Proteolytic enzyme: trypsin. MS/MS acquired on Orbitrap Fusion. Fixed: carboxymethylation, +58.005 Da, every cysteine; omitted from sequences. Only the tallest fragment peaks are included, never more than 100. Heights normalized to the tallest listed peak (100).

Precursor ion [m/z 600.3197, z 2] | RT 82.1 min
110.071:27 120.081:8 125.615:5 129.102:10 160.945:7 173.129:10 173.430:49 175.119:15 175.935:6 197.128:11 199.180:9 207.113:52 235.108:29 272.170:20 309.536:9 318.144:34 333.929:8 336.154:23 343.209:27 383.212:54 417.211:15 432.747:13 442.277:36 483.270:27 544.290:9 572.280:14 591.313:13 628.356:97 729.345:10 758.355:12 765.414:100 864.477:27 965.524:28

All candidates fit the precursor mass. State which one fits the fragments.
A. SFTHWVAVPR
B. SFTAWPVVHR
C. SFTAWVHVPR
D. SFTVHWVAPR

Choice D (SFTVHWVAPR). b and y ion matches: 10 for A, 7 for B, 8 for C and 15 for D.

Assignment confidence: secure
Ions assigned:
- 110.07: imm H
- 120.08: imm F
- 175.12: y1
- 207.11: a2
- 235.11: b2
- 272.17: y2
- 318.14: b3-H2O
- 336.15: b3
- 343.21: y3
- 383.21: y6^2
- 417.21: b4-H2O
- 432.75: y7^2
- 442.28: y4
- 483.27: y8^2
- 544.29: a5
- 572.28: b5
- 591.31: parent-H2O^2
- 628.36: y5
- 758.36: b6
- 765.41: y6
- 864.48: y7
- 965.52: y8